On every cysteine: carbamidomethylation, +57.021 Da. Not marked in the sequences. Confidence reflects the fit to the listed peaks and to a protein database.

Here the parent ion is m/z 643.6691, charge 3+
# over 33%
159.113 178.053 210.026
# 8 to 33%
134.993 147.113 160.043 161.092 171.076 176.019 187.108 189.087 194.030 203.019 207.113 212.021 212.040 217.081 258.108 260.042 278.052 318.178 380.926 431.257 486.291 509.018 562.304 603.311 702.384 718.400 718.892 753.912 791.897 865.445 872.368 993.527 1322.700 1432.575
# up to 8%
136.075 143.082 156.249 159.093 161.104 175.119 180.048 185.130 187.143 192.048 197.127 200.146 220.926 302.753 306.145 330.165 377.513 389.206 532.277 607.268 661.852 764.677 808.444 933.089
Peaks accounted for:
y1: 147.113
y5: 532.277
y6: 603.311
y7: 702.384
y8: 865.445
y9: 993.527
y12: 1322.700
y12++: 661.852
y13++: 718.400
y14++: 753.912
b2: 189.087
b2-H2O: 171.076
b3-H2O: 258.108
a2: 161.092
internal SFA: 306.145
internal TEV: 330.165
immonium Y: 136.075
Matches:
- TSSFALTEVKYVAGDNVK [99%]
Modifications: none; Chemical formula: C86H137N21O29; Monoisotopic mass: 1927.9891 Da; Measured neutral mass: 1927.985 Da; Residues whose order the peaks leave open: T1-S2, S3-F4, T7-V9, G14-V17

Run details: Sample from Arabidopsis thaliana. Sample details: material: flowers, immunoprecipitated. The digest was prepared with trypsin. Mass spectrometer used: Q Exactive.